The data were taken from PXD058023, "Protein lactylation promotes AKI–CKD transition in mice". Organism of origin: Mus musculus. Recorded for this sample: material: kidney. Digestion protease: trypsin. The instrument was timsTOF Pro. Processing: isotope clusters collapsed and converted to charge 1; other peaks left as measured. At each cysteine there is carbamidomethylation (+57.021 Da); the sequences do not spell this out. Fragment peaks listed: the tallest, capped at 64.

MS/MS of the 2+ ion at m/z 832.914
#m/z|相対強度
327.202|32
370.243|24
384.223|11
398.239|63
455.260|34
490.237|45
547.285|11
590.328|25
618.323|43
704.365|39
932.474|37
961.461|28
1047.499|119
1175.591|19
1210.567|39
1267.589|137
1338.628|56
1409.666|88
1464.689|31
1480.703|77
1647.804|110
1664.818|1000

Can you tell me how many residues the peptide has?
Peptide length = 15 residues.

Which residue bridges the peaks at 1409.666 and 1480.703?
Between the peaks lies a gap of 71.037, matching alanine (A), for which the residue mass is 71.037.

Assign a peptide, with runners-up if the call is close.
ALAAAGYDVEK[hydroxyisobutyryl]NNSR
Confidence in the match: 90%
Alternatives: -

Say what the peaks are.
b4 327.202
a5 370.243
b5 398.239
b6 455.260
y4 490.237
a7 590.328
b7 618.323
y5 704.365
y7 932.474
b10 961.461
y8 1047.499
b11 1175.591
y9 1210.567
y10 1267.589
y11 1338.628
y12 1409.666
y13 1480.703
prec 1664.818

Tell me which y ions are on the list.
y4, y5, y7, y8, y9, y10, y11, y12 and y13.

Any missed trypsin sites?
There are none.